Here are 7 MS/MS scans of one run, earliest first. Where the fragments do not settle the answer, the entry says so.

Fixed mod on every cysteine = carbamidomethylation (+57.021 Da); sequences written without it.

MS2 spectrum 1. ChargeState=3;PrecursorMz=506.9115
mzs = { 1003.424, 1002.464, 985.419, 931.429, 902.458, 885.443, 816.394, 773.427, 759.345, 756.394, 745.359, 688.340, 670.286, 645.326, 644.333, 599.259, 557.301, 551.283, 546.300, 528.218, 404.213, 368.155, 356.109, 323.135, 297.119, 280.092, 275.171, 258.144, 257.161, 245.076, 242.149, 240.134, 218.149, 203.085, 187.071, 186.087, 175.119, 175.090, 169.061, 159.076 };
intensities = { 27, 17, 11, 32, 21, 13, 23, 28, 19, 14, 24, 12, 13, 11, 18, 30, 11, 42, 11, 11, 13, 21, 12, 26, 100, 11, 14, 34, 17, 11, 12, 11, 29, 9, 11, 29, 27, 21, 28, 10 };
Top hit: LQEDMENLRDQK - probable
Modifications: none
Fragment matches:
- b2, 242.149
- y2-H2O, 257.161
- y2-NH3, 258.144
- y2, 275.171
- y4, 546.300
- y6-NH3, 756.394
- y6, 773.427
- y7-NH3, 885.443
- y7, 902.458
Probable second peptide in the scan: EGQAMADAGHFGEAK (3+, m/z 506.89): b2 187.071, y2 218.149, y4 404.213, y5 551.283, y6 688.340, y7 745.359, y8 816.394, y9 931.429, y10 1002.464

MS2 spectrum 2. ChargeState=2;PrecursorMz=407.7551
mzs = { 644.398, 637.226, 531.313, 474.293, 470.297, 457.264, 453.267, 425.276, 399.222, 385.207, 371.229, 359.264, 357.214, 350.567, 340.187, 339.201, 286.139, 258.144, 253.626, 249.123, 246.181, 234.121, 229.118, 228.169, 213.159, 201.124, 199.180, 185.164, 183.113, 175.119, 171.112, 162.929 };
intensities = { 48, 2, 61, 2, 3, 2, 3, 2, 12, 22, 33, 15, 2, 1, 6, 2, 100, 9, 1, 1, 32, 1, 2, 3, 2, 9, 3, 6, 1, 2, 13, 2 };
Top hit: GLIGDIVK - uncertain; else GLLGDLVK - uncertain
Fragment matches (best match):
- b2, 171.112
- int. IV-CO, 185.164
- int. DI-CO, 201.124
- int. IV, 213.159
- y2-H2O, 228.169
- int. DI, 229.118
- y2, 246.181
- int. IGD, 286.139
- y3, 359.264
- int. GDIV, 385.207
- int. LIGD, 399.222
- y4-NH3, 457.264
- y4, 474.293
- y5, 531.313
- y6, 644.398

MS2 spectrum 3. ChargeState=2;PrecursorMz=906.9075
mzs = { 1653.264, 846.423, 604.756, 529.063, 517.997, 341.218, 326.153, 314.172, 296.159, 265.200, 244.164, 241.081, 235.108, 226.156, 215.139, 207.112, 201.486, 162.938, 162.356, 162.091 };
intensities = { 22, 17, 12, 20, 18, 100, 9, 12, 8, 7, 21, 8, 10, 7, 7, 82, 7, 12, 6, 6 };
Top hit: SFEEGDSAVLYCNPPK - uncertain
Fragment matches:
- a2, 207.112
- y2-H2O, 226.156
- b2, 235.108
- y2, 244.164
- y3, 341.218

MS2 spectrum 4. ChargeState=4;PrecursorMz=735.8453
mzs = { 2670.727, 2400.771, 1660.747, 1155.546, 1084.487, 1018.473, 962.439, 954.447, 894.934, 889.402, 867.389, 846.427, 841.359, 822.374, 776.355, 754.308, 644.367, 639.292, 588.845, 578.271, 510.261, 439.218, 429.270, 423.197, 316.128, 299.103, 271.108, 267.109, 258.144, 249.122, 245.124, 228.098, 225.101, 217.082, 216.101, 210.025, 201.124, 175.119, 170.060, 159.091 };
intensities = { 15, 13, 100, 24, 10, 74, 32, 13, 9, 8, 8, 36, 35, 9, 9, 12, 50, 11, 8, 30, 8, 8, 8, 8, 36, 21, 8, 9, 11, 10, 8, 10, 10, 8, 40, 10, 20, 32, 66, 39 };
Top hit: no peptide assigned

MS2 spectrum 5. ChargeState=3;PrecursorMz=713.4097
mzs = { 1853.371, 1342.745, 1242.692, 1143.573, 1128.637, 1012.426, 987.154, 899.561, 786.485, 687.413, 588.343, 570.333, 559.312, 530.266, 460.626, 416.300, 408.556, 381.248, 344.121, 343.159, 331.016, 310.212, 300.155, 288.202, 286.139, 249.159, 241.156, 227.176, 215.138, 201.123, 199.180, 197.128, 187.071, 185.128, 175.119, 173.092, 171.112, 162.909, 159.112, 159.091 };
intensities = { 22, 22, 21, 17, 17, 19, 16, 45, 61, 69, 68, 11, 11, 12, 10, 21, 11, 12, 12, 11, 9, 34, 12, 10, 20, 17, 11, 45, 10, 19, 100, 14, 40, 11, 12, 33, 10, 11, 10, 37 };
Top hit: LITAIGEVVNNDIVVGDRLK - probable
Modifications: none
Fragment matches:
- int. IG, 171.112
- int. TA, 173.092
- int. AI, 185.128
- int. GE, 187.071
- int. IT-H2O, 197.128
- a2, 199.180
- int. IT, 215.138
- b2, 227.176
- int. GEV, 286.139
- int. IGE, 300.155
- b3-H2O, 310.212
- int. NDI, 343.159
- int. NND, 344.121
- b4-H2O, 381.248
- y3, 416.300
- y5-H2O, 570.333
- y5, 588.343
- y6, 687.413
- y7, 786.485
- y8, 899.561
- y10, 1128.637
- y11, 1242.692

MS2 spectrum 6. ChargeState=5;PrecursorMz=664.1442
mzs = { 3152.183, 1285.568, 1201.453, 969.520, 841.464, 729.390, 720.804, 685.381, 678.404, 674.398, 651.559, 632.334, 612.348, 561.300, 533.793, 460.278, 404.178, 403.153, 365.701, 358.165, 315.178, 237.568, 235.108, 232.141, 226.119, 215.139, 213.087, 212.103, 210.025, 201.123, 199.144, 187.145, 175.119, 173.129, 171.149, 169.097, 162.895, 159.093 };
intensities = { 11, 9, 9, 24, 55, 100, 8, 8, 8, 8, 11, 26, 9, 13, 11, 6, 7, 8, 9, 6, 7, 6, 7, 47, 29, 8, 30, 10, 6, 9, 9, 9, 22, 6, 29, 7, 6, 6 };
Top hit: VVLSLEHGVWAPNIHFHDPNPDIPALTDGR - uncertain
Fragment matches:
- W immonium, 159.093
- int. AP, 169.097
- a2, 171.149
- int. LS-CO, 173.129
- y1, 175.119
- int. LT-CO, 187.145
- b2, 199.144
- int. LS, 201.123
- int. PN, 212.103
- int. DP, 213.087
- int. LT, 215.139
- y2, 232.141
- y5, 561.300
- y6, 632.334
- y7, 729.390

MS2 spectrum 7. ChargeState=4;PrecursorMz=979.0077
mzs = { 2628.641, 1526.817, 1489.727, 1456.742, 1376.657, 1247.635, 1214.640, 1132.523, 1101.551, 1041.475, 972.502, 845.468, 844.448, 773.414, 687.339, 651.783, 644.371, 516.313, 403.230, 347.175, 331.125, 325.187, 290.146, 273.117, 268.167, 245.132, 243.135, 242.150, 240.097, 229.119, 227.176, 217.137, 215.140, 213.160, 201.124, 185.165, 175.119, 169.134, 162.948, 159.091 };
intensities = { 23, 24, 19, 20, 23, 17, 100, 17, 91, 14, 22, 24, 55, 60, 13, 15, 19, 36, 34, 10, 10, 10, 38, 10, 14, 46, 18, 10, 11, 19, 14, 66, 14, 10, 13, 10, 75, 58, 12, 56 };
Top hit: LMVELSKSQDDEIGDGTTGVVVLAGALLEQAEQLLDR - probable
Modifications: none
Fragment matches:
- y1, 175.119
- int. VL-CO, 185.165
- int. LS, 201.124
- int. VL, 213.160
- int. EL-CO, 215.140
- a2, 217.137
- int. LL, 227.176
- int. VE, 229.119
- int. QL, 242.150
- int. EL, 243.135
- b2, 245.132
- y2-NH3, 273.117
- y2, 290.146
- int. SQD, 331.125
- y3, 403.230
- y4, 516.313
- y5, 644.371
- y6, 773.414
- y7, 844.448
- y8, 972.502
- y9, 1101.551
- y10, 1214.640
- y14, 1526.817

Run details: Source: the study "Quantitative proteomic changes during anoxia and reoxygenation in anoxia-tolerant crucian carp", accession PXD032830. The sample: organism: Carassius carassius. Cleavage enzyme: trypsin. The mass spectrometer was Q Exactive.